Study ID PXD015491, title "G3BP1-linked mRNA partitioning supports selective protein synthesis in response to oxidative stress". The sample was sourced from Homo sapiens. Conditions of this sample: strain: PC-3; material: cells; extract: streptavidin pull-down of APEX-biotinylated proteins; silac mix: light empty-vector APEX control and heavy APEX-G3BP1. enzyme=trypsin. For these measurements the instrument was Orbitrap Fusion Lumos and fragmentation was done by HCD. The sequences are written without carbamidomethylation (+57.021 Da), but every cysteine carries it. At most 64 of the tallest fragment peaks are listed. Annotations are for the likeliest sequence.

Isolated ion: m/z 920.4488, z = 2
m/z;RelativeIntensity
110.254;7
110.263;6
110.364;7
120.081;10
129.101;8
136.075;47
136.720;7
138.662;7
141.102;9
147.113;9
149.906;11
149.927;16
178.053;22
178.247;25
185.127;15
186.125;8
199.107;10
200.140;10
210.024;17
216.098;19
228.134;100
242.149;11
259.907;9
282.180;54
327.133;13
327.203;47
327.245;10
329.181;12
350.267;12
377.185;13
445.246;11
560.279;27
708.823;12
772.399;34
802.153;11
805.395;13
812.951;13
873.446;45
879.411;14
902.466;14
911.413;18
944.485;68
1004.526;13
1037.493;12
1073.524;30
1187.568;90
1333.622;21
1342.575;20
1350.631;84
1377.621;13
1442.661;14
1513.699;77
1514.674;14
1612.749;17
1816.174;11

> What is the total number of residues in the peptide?
16 residues in total.

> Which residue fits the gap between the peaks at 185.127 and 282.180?
Observed difference: 97.053. Matching residue: proline (P). Residue mass: 97.053.

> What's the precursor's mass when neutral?
1838.883 Da, calculated as (m/z − 1.00728) × 2.

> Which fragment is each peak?
y1+ +R[+10.0083] (185.127) | y2+ +P (282.180) | y7+ (772.399) | y8+ +T (873.446) | y9+ +A (944.485) | y10+ +E (1073.524) | y11+ +N (1187.568) | y12+ +Y (1350.631) | y13+ +Y (1513.699) | b2+ +IN (228.134) | b3+ +V (327.203) | a2+ (200.140) | TGG internal (216.098) | YY internal (327.133) | NVY internal (377.185) | imm. Y (136.075)

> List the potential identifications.
1. INVYYNEATGGNYVPR[+10.0083] (prob. 99%)

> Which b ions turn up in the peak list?
b2 and b3.

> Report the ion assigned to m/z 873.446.
The ion at m/z 873.446 is y8+, corresponding to the last 8 residues (TGGNYVPR), charge 1+.